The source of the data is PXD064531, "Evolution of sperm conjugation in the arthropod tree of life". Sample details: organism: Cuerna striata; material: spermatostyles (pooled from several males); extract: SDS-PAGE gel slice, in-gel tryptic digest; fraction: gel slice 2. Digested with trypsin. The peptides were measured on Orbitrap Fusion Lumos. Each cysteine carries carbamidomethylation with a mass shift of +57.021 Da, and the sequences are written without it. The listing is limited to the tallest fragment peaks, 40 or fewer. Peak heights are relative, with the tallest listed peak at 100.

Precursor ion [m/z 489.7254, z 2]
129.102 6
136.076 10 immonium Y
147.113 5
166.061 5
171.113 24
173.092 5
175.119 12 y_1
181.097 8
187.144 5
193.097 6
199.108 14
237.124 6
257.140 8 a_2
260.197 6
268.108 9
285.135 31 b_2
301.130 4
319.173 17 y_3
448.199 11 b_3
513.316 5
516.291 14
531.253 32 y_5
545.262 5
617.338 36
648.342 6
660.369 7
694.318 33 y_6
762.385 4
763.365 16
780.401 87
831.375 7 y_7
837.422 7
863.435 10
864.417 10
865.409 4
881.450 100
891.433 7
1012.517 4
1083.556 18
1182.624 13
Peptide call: FHYPDGSR
How sure: 99%
Modified residues: none; Elemental formula: C44H59N13O13; Matched intensity: 26%; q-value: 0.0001; Order not fixed by the main ion series: P4-D5, G6-S7